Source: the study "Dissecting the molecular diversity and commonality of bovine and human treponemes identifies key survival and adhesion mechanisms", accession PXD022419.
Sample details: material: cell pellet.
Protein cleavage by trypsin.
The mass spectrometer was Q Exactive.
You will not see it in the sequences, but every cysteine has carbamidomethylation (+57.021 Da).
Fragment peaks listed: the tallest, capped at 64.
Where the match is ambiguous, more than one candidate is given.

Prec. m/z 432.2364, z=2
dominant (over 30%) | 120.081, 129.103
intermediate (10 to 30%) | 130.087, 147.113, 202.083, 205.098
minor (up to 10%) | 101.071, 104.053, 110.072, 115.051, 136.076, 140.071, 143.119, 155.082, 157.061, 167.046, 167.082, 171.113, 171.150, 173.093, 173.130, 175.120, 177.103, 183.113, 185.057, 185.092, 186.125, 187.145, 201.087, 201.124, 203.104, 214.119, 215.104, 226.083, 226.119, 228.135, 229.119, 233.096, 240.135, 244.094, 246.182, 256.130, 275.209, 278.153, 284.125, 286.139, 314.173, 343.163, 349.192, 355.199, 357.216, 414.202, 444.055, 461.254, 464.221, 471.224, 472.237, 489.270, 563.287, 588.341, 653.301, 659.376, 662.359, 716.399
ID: FGAVNEVK
Estimated probability: 99%
Mods: none
Chemical formula: C39H62N10O12
Theoretical neutral mass: 862.4549 Da
Precursor mass error: +3.9 ppm
Matched intensity: 63%
Bonds covered: 6 of 7
Precursor neutral mass: 862.458 Da
Order not fixed by the main ion series: N5-E6
Matched peaks:
* 120.081 = Imm-F
* 129.103 = y1-H2O
* 205.098 = b2
* 147.113 = y1
* 130.087 = y1-NH3
* 716.399 = y7
* 244.094 = internal NE
* 177.103 = a2
* 489.270 = y4
* 246.182 = y2
* 343.163 = internal VNE
* 201.124 = internal EV-CO
* 143.119 = internal AV-CO
* 357.216 = y3-H2O
* 414.202 = internal AVNE
* 214.119 = internal VN
* 659.376 = y6
* 588.341 = y5
* 226.083 = internal NE-H2O
* 228.135 = internal GAV
* 186.125 = internal VN-CO
* 229.119 = internal EV
* 472.237 = y4-NH3
* 171.113 = internal AV
Likely interfering peptide: SNVVDAMK (2+), giving b2 202.083, y2 278.153, y3 349.192, y4 464.221, y5 563.287, y6 662.359